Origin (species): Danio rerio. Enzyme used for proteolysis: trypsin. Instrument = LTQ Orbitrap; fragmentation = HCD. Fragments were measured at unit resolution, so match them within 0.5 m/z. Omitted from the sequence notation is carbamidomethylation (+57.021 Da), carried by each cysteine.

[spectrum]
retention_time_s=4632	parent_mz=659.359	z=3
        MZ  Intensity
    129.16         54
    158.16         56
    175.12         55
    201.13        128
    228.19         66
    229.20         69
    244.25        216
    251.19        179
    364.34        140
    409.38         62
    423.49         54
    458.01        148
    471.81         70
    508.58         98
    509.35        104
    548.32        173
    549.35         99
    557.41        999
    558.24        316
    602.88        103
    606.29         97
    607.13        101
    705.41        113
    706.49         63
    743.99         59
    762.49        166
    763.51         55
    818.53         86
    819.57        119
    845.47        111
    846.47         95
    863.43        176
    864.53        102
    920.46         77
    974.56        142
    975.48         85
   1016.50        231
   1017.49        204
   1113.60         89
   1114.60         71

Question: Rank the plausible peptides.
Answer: LHIIEVGTPPTGNQQFPK (99%)

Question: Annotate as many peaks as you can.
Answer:
557.41  y10^2
1016.50  y9
244.25  y2
251.19  b2
863.43  b8 or y16^2
548.32  y10-H2O^2
762.49  b7
364.34  b3
705.41  b6
845.47  b8-H2O
606.29  b5
1113.60  y10
818.53  y7
1114.60  y10 M+1
471.81  b9-H2O^2
706.49  b6 M+1
763.51  b7 M+1
129.16  y1-H2O

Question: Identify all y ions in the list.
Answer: y2, y7, y9 and y10.